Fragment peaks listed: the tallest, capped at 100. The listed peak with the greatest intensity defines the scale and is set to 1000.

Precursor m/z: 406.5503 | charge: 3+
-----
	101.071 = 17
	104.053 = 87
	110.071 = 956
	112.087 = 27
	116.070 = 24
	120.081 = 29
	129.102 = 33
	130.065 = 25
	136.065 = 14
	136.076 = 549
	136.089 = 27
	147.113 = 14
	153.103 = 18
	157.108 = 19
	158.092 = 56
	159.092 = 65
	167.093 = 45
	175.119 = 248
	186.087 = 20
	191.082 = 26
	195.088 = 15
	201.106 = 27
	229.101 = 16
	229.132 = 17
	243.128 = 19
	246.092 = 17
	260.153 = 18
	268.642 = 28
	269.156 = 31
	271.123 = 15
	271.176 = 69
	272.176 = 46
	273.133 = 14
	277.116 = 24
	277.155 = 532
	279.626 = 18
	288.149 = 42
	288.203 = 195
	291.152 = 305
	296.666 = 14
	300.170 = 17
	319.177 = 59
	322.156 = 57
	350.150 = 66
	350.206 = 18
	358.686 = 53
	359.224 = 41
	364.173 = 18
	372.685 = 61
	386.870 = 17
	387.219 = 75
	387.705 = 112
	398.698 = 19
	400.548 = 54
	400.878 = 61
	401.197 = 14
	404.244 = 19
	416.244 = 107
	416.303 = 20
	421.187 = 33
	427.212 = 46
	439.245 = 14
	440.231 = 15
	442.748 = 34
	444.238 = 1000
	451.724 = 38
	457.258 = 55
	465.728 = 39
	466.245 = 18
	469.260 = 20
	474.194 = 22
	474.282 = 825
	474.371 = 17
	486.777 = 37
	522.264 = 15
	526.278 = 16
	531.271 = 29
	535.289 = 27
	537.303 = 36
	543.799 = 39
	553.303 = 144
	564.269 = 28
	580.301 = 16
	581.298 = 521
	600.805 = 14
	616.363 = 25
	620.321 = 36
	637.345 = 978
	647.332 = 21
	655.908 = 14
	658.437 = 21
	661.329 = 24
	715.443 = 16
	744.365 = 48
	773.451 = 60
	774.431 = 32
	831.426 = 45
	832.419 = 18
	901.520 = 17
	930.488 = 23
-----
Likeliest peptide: RMVGHYWLR
Posterior probability: 99%
Not ruled out: none in contention
Modified residues: none
Molecular formula: C56H84N18O11S
Theoretical neutral mass: 1216.6288 Da
Mass error: +0.2 ppm
Matched intensity: 81%
Bond coverage: 8 of 8
Protein: Glucose-6-phosphate isomerase (pgi, B2UNS2)
Position in protein: 62-70
Protein's organism: Akkermansia muciniphila
Fragment assignments: imm. M = 104.05 | imm. H = 110.07 | imm. R-17 = 112.09 | b2-17(2+) = 136.07 | imm. Y = 136.08 | y1-18 = 157.11 | y1-17 = 158.09 | imm. W = 159.09 | internal GH-28 = 167.09 | y1 = 175.12 | internal GH = 195.09 | y3-17(2+) = 229.13 | a2 = 260.15 | b2-17 = 271.12 | y2-17 = 271.18 | internal WL-28 = 272.18 | b2 = 288.15 | y2 = 288.20 | b5(2+) = 291.15 | internal WL = 300.17 | y4(2+) = 319.18 | internal YW-28 = 322.16 | internal YW = 350.15 | a3 = 359.22 | b6-17(2+) = 364.17 | b6(2+) = 372.69 | b3 = 387.22 | y5(2+) = 387.71 | precursor-18(3+) = 400.55 | precursor-17(3+) = 400.88 | a4 = 416.24 | b4-17 = 427.21 | b4 = 444.24 | y3-17 = 457.26 | b7(2+) = 465.73 | y3 = 474.28 | b8(2+) = 522.26 | y8(2+) = 531.27 | a5 = 553.30 | b5-17 = 564.27 | b5 = 581.30 | y4-17 = 620.32 | y4 = 637.35 | b6 = 744.37 | y6 = 831.43 | y7 = 930.49

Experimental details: Sample origin: Akkermansia muciniphila ATCC BAA-835. Recorded for this sample: strain: MucT (ATCC BAA-835); material: cells; medium: basal medium; treatment: vehicle control; time: 21 h. Cleaved with trypsin. Acquisition: HCD on Orbitrap Exploris 480.